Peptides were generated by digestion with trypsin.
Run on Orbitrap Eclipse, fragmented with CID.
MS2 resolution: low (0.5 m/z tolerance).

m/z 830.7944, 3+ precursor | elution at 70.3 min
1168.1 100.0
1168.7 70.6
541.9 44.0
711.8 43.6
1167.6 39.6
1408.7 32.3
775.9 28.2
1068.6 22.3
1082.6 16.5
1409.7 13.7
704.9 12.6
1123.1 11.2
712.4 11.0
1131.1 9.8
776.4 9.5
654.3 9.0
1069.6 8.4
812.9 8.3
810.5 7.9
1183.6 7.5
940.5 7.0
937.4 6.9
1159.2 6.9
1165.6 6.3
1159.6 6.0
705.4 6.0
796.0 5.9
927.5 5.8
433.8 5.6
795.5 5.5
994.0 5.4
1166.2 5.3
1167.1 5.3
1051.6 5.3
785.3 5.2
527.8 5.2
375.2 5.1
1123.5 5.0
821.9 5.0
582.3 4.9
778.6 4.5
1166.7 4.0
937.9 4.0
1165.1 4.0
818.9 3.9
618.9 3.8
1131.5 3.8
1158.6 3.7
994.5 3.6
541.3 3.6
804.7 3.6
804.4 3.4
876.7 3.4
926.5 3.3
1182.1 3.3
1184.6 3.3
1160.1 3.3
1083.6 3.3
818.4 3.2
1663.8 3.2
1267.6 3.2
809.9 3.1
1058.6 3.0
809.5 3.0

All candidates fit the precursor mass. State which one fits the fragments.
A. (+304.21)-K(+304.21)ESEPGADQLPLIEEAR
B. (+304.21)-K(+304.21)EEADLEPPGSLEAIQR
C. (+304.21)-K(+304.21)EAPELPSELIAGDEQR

A, which is (+304.21)-K(+304.21)ESEPGADQLPLIEEAR. Matches (b and y ions) = 20 for A, 7 for B and 6 for C.

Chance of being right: 99%
Annotated peaks:
541.9	b4++
711.8	b8++
1408.7	y13+
775.9	b9++
1068.6	y9+
1082.6	b4+
1409.7	y13+ iso1
704.9	y13++
1123.1	b15++
654.3	b7++
1069.6	y9+ iso1
812.9	y15++
810.5	y7-NH3+
1183.6	y10+
940.5	y8+
1165.6	y10-H2O+
433.8	b2++
994.0	b13++
1051.6	y9-NH3+
375.2	y3+
1158.6	b16++
1184.6	y10+ iso1
1083.6	b4+ iso1
1663.8	b10+
1058.6	b14++
809.5	y7-H2O+